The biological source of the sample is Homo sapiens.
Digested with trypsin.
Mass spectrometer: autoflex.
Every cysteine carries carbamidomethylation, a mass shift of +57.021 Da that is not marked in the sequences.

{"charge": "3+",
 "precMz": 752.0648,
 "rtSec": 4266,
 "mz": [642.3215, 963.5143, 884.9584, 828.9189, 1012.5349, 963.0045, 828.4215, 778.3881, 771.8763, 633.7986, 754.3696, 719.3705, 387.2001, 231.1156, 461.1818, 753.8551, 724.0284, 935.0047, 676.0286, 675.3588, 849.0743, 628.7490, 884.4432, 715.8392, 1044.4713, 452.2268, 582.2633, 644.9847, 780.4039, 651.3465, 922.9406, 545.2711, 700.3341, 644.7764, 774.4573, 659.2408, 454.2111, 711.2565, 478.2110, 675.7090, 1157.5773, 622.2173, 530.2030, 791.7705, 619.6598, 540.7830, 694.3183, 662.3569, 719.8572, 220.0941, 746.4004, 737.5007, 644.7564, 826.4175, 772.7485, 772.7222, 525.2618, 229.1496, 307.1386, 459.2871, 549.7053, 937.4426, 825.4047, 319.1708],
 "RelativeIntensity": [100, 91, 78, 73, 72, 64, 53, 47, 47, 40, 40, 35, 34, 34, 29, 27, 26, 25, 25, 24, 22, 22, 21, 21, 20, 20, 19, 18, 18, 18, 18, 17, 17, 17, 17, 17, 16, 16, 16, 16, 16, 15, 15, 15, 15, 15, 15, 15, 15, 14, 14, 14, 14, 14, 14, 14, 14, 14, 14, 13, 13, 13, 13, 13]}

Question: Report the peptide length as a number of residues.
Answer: Residue count: 20.

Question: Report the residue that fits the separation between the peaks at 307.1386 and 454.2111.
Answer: For a gap of 147.0725, the match is phenylalanine (F), with residue mass 147.0684.

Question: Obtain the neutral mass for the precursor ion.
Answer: Using (m/z − 1.00728) × 3, the mass is 2253.173 Da.

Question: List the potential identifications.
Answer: VMVGVIILYDHVHPVGAFCK (confidence 99%)

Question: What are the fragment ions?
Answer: y17++ M+1 = 963.5143, y15++ = 884.9584, y14++ M+1 = 828.9189, y18++ = 1012.5349, y17++ = 963.0045, y14++ = 828.4215, y7 = 778.3881, y13++ = 771.8763, y11++ = 633.7986, b4 = 387.2001, b2 = 231.1156, y18+++ = 675.3588, y5 = 582.2633, y3 = 454.2111, p-NH3+++ = 746.4004, y2 = 307.1386